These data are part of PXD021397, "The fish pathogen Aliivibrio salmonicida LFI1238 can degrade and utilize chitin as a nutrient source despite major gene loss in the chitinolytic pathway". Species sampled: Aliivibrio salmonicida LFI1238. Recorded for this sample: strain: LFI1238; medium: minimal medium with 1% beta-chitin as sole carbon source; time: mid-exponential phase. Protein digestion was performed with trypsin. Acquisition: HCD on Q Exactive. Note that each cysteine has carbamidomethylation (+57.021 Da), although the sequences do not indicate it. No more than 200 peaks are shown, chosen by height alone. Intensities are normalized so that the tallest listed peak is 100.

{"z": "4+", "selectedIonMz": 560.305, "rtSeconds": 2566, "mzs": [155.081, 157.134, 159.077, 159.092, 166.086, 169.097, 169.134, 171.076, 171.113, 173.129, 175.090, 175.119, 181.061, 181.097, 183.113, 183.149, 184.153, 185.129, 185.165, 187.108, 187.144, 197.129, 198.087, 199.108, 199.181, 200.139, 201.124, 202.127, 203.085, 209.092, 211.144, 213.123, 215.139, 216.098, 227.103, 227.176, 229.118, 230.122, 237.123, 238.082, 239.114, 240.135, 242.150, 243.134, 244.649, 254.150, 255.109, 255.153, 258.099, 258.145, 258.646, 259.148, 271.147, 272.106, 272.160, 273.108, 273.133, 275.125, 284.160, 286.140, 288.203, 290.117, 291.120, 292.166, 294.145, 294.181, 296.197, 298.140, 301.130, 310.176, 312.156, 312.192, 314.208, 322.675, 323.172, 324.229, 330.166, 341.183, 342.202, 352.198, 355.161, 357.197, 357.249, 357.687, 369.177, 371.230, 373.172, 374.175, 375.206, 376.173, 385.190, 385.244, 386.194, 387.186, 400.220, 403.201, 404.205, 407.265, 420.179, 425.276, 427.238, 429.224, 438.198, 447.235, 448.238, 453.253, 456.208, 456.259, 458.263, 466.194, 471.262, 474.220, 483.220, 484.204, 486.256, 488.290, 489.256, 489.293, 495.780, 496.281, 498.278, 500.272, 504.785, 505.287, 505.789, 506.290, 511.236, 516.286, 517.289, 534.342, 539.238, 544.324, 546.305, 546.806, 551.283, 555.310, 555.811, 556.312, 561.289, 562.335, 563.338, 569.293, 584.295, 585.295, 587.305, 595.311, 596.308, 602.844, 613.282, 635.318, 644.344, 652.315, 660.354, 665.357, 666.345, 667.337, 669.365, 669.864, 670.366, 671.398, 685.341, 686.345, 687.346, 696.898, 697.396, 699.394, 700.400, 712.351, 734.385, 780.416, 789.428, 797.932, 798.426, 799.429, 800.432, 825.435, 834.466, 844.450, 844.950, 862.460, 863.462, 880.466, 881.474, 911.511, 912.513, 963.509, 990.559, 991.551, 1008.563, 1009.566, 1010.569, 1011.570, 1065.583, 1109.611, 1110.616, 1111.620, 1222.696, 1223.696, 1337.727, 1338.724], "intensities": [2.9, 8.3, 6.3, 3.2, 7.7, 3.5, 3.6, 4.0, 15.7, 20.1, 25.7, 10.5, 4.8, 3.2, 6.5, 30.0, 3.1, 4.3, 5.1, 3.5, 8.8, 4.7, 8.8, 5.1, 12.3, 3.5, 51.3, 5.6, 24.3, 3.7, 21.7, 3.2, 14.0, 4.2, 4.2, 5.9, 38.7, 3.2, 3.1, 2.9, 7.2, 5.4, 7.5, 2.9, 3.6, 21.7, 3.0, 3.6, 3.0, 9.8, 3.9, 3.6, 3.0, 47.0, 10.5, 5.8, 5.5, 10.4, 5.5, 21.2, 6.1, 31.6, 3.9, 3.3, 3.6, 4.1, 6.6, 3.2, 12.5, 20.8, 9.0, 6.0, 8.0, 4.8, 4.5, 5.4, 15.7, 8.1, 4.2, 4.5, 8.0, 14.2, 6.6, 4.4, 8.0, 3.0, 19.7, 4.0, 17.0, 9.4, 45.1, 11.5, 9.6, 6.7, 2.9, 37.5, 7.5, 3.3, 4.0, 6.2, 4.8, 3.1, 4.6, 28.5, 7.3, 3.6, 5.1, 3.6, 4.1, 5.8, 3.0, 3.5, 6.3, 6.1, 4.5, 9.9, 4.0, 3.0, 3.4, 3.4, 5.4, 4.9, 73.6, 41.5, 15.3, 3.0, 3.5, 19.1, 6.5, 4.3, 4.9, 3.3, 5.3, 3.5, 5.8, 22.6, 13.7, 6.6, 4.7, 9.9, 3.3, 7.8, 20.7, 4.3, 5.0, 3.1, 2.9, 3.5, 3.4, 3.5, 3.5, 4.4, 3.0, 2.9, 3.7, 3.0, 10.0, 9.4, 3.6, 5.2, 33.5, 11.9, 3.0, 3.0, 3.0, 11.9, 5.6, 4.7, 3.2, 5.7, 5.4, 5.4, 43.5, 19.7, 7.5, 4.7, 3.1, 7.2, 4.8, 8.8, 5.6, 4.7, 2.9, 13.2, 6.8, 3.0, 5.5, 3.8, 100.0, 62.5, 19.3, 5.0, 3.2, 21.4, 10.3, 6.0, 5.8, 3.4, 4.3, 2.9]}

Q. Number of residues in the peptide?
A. Its length is 20 residues.

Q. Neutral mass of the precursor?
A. It is 2237.191 Da, since (m/z − 1.00728) × 4 gives that value.

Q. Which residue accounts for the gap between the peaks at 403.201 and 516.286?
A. Observed 113.085, residue mass 113.084, matched to leucine or isoleucine (L/I).

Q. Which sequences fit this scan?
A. {"MASLIQSGLDLTPIITHHYK": "99%"}

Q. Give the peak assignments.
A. 310.176 y2, 447.235 y3, 584.295 y4, 685.341 y5, 229.118 y5^3, 798.426 y6, 911.511 y7, 456.259 y7^2, 1008.563 y8, 504.785 y8^2, 1109.611 y9, 555.310 y9^2, 1222.696 y10, 1337.727 y11, 669.365 y11^2, 797.932 y14^2, 203.085 b2, 290.117 b3, 403.201 b4, 516.286 b5, 644.344 b6, 292.166 y2-H2O, 429.224 y3-H2O, 667.337 y5-H2O, 780.416 y6-H2O, 990.559 y8-H2O, 495.780 y8-H2O^2, 546.305 y9-H2O^2, 602.844 y10-H2O^2, 660.354 y11-H2O^2, 272.106 b3-H2O, 385.190 b4-H2O, 498.278 b5-H2O, 175.090 a2, 375.206 a4, 488.290 a5, 159.077 internal AS, 171.113 internal GL, 173.129 internal SL-CO, 181.097 internal TP-H2O, 183.113 internal SL-H2O, 183.149 internal PI-CO, 187.144 internal LT-CO, 197.129 internal LT-H2O, 198.087 internal QS-H2O, 199.108 internal TP, 199.181 internal LI-CO, 201.124 internal SL, 211.144 internal PI, 215.139 internal LT, 216.098 internal QS, 227.176 internal LI, 239.114 internal TH, 240.135 internal SGL-H2O, 242.150 internal IQ, 254.150 internal ASL-H2O, 258.145 internal SGL, 272.160 internal ASL, 273.133 internal HY-CO, 275.125 internal HH, 286.140 internal GLD, 294.181 internal LTP-H2O, 296.197 internal SLI-H2O, 301.130 internal HY, 312.156 internal DLT-H2O, 312.192 internal LTP, 314.208 internal SLI, 324.229 internal PII, 330.166 internal DLT, 342.202 internal LDL, 352.198 internal ITH, 373.172 internal SGLD, 376.173 internal THH, 385.244 internal ASLI, 425.276 internal LTPI, 489.256 internal ITHH, 539.238 internal THHY, 562.335 internal PIITH, 699.394 internal PIITHH, 184.153 internal PI-CO+i, 202.127 internal SL+i, 255.153 internal ASL-H2O+i, 259.148 internal SGL+i, 273.108 b3-H2O+i, 291.120 b3+i, 374.175 internal SGLD+i, 386.194 b4-H2O+i, 404.205 b4+i, 448.238 y3+i, 489.293 a5+i, 496.281 y8-H2O^2+i, 505.287 y8^2+i, 505.789 y8^2+2i, 506.290 y8^2+3i, 517.289 b5+i, 546.806 y9-H2O^2+i, 555.811 y9^2+i, 556.312 y9^2+2i, 563.338 internal PIITH+i, 585.295 y4+i, 669.864 y11^2+i, 670.366 y11^2+2i, 686.345 y5+i, 687.346 y5+2i, 700.400 internal PIITHH+i, 799.429 y6+i, 800.432 y6+2i, 912.513 y7+i, 1009.566 y8+i, 1010.569 y8+2i, 1011.570 y8+3i, 1110.616 y9+i, 1111.620 y9+2i, 1223.696 y10+i, 1338.724 y11+i

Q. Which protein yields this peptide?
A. L-threonine 3-dehydrogenase (tdh, B6ESA4), residues 300 to 319.

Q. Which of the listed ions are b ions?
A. b2, b3, b4, b5 and b6.

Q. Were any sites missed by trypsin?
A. It has none.

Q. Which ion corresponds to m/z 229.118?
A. Ion: y5^3. m/z: 229.118. Corresponds to the last 5 residues (THHYK), charge 3+.